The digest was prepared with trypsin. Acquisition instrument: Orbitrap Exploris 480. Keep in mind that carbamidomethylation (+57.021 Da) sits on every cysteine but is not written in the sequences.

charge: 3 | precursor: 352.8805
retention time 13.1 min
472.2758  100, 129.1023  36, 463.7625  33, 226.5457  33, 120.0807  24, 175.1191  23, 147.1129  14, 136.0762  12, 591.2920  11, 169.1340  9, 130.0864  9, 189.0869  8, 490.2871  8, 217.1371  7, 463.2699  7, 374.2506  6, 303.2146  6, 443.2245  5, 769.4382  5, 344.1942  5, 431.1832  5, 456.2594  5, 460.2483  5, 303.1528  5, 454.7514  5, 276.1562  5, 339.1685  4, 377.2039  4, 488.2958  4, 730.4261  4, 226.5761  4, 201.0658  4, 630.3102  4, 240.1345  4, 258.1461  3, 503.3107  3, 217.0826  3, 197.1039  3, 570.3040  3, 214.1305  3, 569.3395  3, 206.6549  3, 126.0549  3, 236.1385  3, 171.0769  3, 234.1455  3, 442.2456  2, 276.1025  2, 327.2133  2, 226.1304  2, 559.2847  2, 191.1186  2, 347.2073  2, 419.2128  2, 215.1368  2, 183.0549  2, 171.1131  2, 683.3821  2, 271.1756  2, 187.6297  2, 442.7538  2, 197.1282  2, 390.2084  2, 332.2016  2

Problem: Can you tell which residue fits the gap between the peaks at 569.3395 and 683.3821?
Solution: Measured gap 114.0426 versus residue mass 114.0429: a match to asparagine (N).

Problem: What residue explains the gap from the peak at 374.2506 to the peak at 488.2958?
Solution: A residue mass of 114.0429, that of asparagine (N), matches the observed gap of 114.0452.

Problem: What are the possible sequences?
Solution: IGRLENAKR (near certain)

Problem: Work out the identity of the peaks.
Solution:
171.1131: b2
175.1191: y1
187.6297: y3(2+)
214.1305: internal-GR
236.1385: y4-NH3(2+)
303.2146: y2
327.2133: b3
347.2073: precursor-NH3(3+)
374.2506: y3
443.2245: internal-ENAK
456.2594: internal-GRLE
463.2699: y8-H2O(2+)
463.7625: y8-NH3(2+)
472.2758: y8(2+)
488.2958: y4
569.3395: b5
683.3821: b6
730.4261: y6

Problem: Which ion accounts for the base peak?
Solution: Identity of m/z 472.2758: y8(2+) - the last 8 residues (GRLENAKR), charge 2+.

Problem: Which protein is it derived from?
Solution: GTPase, probable translation factor (Ferpe_1263, H9UCV0), residues 133 to 141.

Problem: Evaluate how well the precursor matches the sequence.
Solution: Theory gives m/z 352.8806; the error is then -0.3 ppm.